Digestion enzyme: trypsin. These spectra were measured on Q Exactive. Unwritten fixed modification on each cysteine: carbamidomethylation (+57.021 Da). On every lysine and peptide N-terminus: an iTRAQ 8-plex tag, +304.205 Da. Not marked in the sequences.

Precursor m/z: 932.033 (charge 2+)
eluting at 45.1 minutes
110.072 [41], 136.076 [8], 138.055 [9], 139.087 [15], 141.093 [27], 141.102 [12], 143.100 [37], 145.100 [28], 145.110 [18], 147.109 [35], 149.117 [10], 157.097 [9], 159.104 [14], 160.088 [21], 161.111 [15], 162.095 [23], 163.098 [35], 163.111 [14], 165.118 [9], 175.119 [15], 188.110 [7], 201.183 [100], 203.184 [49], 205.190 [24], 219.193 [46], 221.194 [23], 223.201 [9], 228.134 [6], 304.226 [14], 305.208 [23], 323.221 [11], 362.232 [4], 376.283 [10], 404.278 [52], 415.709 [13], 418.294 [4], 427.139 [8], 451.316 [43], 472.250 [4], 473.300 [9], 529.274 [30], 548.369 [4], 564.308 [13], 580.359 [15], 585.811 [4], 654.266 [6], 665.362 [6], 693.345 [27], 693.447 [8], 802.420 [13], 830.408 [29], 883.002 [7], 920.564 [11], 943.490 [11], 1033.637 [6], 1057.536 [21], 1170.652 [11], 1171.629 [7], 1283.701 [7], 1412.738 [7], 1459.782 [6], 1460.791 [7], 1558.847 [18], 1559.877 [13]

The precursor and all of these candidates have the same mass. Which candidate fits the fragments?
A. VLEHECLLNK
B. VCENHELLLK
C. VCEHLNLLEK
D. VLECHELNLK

Answer: C (VCEHLNLLEK).

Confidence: 0.99
Annotation:
| m/z | ion |
|---|---|
| 451.316 | y1 |
| 580.359 | y2 |
| 693.447 | y3 |
| 920.564 | y5 |
| 1033.637 | y6 |
| 1459.782 | y9 |
| 404.278 | b1 |
| 564.308 | b2 |
| 693.345 | b3 |
| 830.408 | b4 |
| 943.490 | b5 |
| 472.250 | b5++ |
| 1057.536 | b6 |
| 529.274 | b6++ |
| 585.811 | b7++ |
| 1283.701 | b8 |
| 1412.738 | b9 |
| 376.283 | a1 |
| 665.362 | a3 |
| 427.139 | internal CEH |
| 110.072 | H immonium |
| 1460.791 | y9 isotope |